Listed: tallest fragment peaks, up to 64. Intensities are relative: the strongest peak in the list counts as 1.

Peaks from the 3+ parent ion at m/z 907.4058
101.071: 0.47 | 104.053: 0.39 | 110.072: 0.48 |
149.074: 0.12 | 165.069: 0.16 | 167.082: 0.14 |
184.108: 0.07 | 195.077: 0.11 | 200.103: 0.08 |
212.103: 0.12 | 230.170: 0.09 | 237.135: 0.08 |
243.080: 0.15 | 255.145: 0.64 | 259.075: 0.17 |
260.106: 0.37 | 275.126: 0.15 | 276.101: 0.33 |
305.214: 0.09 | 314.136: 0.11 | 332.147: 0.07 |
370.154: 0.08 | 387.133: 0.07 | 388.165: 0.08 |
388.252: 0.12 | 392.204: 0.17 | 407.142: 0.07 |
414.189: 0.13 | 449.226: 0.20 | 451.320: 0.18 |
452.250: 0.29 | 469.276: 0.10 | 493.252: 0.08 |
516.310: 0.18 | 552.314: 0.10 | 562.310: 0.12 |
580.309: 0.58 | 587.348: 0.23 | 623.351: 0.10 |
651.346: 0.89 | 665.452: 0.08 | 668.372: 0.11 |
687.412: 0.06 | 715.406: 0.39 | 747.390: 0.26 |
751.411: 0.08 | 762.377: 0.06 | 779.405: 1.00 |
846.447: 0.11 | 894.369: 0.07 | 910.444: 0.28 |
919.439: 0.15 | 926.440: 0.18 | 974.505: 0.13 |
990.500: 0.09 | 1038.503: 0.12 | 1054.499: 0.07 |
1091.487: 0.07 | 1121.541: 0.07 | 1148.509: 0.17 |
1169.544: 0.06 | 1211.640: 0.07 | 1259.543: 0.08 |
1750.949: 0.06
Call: [TMTpro]-M[Oxidation]QAQMQMQM[Oxidation]QGGDGDGGALGHHV
Posterior probability: 0.85
Other contenders: [TMTpro]-M[Oxidation]QAQMQM[Oxidation]QMQGGDGDGGALGHHV (prob. 0.10)
Mods: a TMTpro tag on the N-terminus, oxidation on M1 and oxidation on M9
Calculated monoisotopic mass: 2719.1896 Da
Bond coverage: 15 of 22
Protein: Septin-2 (SEPTIN2, Q15019)
Organism: Homo sapiens
Neutral mass: 2719.196 Da
Order taken from the database: Q8-Q10, G12-D13, G14-D15, G16-A18, H22-V23
Annotated peaks under the best match: Q immonium 101.071, M immonium 104.053, H immonium 110.072, internal QA 200.103, y_2-H2O 237.135, y_2 255.145, internal QM 260.106, internal HH 275.126, internal QM[Oxidation] 276.101, intact tag 305.214, internal GHH 332.147, internal QMQ 388.165, y_3 392.204, internal MQM[Oxidation] 407.142, y_4 449.226, b_1 452.250, b_2-CH4SO 516.310, a_2 552.314, y_5 562.310, b_2 580.309, b_3-CH4SO 587.348, a_3 623.351, b_3 651.346, b_4-CH4SO 715.406, y_8 747.390, a_4 751.411, b_4-NH3 762.377, b_4 779.405, b_5-CH4SO 846.447, b_5 910.444, y_10 919.439, b_6-CH4SO 974.505, b_6 1038.503, y_12 1091.487, y_13 1148.509, b_7 1169.544, y_14-NH3 1259.543

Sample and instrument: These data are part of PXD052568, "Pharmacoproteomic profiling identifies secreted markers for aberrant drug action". Sample: Homo sapiens. The sample: strain: HepaRG. The peptides result from digestion with trypsin.